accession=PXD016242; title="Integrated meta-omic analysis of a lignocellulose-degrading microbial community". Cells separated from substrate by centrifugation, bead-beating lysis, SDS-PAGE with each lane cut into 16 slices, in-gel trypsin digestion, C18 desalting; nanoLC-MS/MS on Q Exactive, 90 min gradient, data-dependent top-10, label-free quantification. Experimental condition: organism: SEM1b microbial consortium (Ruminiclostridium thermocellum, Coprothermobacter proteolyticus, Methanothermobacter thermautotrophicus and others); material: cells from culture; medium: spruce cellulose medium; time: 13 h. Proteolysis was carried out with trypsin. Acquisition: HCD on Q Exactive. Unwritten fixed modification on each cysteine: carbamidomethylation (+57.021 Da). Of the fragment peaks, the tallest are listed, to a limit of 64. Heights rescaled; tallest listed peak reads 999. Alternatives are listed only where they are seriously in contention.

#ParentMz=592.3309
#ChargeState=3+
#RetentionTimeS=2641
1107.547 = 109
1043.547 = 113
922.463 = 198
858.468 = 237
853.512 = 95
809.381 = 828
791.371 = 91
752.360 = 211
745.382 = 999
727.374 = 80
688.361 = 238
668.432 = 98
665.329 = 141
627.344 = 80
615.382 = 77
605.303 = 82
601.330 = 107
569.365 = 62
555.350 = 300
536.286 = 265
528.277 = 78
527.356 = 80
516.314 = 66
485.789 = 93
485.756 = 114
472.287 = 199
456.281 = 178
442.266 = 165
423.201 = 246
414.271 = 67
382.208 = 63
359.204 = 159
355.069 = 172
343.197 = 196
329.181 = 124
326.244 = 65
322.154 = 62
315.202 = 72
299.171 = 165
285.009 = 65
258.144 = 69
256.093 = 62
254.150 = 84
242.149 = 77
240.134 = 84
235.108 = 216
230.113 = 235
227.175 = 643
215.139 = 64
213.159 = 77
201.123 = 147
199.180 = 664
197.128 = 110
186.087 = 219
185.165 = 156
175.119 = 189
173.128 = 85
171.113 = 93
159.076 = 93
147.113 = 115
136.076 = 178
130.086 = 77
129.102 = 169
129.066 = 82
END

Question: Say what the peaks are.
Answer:
175.119 → y1
322.154 → y2
423.201 → y3
536.286 → y4
665.329 → y5
752.360 → y6
809.381 → y7
922.463 → y8
1107.547 → y10
227.175 → b2
326.244 → b3
555.350 → b6
668.432 → b7
853.512 → b9
359.204 → y3-CH4SO
472.287 → y4-CH4SO
601.330 → y5-CH4SO
688.361 → y6-CH4SO
745.382 → y7-CH4SO
791.371 → y7-H2O
858.468 → y8-CH4SO
1043.547 → y10-CH4SO
199.180 → a2
527.356 → a6
230.113 → int. TGA
240.134 → int. VTG-H2O
242.149 → int. GAL
258.144 → int. VTG
299.171 → int. LGQ
329.181 → int. VTGA
343.197 → int. TGAL

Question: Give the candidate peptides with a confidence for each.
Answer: ILVTGALGQIGSELTM[Oxidation]R (prob. 99%)

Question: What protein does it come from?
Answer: Nucleoside-diphosphate-sugar epimerase (SAMN05660923_00475, A0A1H2SM35, Tepidimicrobium xylanilyticum), residues 4 to 20.